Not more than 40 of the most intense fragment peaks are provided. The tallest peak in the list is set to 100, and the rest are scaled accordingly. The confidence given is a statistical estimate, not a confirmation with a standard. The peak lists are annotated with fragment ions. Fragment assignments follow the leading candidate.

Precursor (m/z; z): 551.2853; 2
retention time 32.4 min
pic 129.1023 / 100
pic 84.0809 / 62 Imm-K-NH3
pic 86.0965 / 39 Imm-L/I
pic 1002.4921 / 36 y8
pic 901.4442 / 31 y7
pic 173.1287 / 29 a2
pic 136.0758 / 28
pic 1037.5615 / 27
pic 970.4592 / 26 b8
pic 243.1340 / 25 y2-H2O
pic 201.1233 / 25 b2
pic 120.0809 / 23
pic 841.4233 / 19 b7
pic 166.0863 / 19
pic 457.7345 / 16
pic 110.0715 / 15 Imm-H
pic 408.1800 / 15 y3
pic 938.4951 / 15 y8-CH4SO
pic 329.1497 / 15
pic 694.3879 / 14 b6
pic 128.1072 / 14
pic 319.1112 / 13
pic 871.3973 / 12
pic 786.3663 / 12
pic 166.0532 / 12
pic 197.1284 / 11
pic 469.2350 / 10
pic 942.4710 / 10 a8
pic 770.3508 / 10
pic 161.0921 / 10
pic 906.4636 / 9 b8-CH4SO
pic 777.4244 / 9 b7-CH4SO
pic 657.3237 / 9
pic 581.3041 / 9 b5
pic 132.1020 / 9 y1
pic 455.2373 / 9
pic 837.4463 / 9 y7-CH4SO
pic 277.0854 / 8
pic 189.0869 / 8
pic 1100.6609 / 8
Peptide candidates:
  VTKDHIM(+15.99)EI [99%]
Modifications: oxidation on M7
Elemental formula: C47H80N12O16S
Calculated monoisotopic mass: 1100.5536 Da
Mass error: +2.2 ppm
Explained intensity: 52%
Backbone bonds with an ion: 6 of 8
Protein match: RNA-binding protein with serine-rich domain 1 (RNPS1, Q15287)

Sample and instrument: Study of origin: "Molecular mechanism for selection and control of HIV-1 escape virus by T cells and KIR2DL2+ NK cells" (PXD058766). Species in the dataset: Homo sapiens and Human immunodeficiency virus 1. Conditions of this sample: strain: CD4.221-C*12:02; material: B lymphoblastoid cells; treatment: HIV-1 NL4-3 PolV472A infection; genotype: virus Pol V472A mutant; time: 3 days post infection; extract: HLA class I peptides (W6/32 immunoprecipitation); fraction: odd fraction pool. The workflow contained no protease digestion step. The experiment used Q Exactive HF as its mass spectrometer.